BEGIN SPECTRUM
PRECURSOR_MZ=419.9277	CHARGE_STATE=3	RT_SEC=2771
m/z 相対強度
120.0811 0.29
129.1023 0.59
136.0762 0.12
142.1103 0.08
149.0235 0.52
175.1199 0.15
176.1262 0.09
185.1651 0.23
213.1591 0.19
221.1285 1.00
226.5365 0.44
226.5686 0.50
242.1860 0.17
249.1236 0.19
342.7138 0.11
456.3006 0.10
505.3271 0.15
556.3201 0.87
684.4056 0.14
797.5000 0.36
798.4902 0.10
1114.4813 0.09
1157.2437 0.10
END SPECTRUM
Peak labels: y1 +R (175.12), y5 (556.32), y6 +K (684.41), y6++ (342.71), y7 +L (797.50), y9++ +VI (505.33), b2 +TF (249.12), a2 (221.13), internal VI-CO (185.17), internal VI (213.16), internal LK (242.19), immonium F (120.08)
Peptide candidates:
1. TFVILKPNAVR, 99%
Intensity explained: 59%; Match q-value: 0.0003; Source protein: Nucleoside diphosphate kinase (ndk, A0A1M7SJ53); Position in protein: 4-14; Neutral mass: 1256.761 Da; Order taken from the database: T1-F2, V3-I4, P7-V10

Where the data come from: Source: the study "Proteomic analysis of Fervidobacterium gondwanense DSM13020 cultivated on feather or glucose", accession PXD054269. The sample under study is from Fervidobacterium gondwanense DSM 13020. The proteins underwent trypsin digestion. Instrument | Orbitrap Exploris 480.